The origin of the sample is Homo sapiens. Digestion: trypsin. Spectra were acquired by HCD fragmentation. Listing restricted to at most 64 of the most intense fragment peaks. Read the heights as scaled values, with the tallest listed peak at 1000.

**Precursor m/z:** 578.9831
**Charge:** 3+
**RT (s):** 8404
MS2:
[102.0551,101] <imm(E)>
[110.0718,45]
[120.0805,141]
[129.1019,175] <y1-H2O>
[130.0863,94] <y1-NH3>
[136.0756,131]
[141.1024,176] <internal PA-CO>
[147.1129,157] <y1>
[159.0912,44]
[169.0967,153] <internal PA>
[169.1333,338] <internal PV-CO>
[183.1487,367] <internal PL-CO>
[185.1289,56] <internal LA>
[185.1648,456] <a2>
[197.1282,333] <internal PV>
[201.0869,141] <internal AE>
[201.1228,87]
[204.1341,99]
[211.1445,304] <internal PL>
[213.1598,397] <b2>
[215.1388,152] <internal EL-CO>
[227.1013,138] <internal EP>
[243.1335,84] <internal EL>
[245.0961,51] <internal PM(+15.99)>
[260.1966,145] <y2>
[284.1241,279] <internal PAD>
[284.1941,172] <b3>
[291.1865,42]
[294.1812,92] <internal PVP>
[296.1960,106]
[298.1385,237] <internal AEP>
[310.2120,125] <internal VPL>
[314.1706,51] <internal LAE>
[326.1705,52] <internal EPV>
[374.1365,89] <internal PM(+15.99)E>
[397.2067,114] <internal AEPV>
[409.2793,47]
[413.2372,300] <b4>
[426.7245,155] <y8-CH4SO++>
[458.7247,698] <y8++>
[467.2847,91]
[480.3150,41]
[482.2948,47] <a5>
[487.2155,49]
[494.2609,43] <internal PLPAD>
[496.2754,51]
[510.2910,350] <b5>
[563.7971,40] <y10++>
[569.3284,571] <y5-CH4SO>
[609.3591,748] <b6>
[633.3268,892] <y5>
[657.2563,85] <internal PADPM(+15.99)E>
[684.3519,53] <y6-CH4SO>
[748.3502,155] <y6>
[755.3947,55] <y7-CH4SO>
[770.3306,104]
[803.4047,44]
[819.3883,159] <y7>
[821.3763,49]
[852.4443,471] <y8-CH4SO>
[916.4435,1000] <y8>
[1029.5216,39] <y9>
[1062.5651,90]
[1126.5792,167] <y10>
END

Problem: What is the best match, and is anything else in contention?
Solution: VLAEPVPLPADPM(+15.99)ELK 0.99

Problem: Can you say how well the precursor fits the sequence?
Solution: The theoretical m/z is 578.9831, which gives an error of +0.1 ppm.

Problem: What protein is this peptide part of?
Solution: Surfeit locus protein 1 (SURF1, Q15526), residues 98 to 113.